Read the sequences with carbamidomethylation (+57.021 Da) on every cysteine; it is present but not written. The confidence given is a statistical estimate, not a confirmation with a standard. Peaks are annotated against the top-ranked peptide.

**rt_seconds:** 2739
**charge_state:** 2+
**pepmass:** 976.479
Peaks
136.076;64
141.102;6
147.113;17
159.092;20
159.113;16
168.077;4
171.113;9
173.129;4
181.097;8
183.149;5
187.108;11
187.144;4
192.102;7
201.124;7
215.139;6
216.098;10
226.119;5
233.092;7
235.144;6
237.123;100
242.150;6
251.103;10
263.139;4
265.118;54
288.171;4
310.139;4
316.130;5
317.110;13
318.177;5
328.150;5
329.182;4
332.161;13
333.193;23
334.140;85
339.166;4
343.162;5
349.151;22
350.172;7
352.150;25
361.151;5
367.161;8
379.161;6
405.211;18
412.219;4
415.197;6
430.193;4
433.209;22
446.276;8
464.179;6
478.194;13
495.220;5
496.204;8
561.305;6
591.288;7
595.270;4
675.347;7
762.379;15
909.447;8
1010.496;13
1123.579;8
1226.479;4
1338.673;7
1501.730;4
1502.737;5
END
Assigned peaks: y1 +K (147.113); y2 +W (333.193); y3 +L (446.276); y4 +D (561.305); y5 +N (675.347); y6 +S (762.379); y7 +F (909.447); y8 +T (1010.496); y9 +L (1123.579); y11 +SQ (1338.673); y12 +Y (1501.730); b2 +TY (265.118); b3 +S (352.150); b3-H2O (334.140); b4-H2O (433.209); a2 (237.123); internal SV-CO (159.113); internal SV (187.108); internal LT-CO (187.144); internal LT (215.139); internal SQ (216.098); internal YS-H2O (233.092); internal VY-CO (235.144); internal QL (242.150); internal YS (251.103); internal VY (263.139); internal SND (317.110); internal SQL (329.182); internal YSV-H2O (332.161); internal NDL (343.162); internal FSN (349.151); internal YSV (350.172); internal YSQ-H2O (361.151); internal YSQ (379.161); internal DLW (415.197); internal SNDL (430.193); internal FSND (464.179); immonium Y (136.076); immonium W (159.092); y12 13C (1502.737)
Plausible peptides:
1) TYSVYSQLTFSNDLWK, probability 99%
Monoisotopic mass: 1950.9363 Da | Explained intensity: 81% | Bonds covered: 13 of 15 | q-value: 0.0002
Likely also present: QGPTEVLMEMEDWSGNK/2 at m/z 975.93, with y3 (318.177); y4 (405.211); y5 (591.288); y10 (1226.479)

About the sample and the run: Conditions of this sample: organism: Vibrio anguillarum. Digested with trypsin. Peptides were fragmented with HCD and the spectra were recorded on Q Exactive.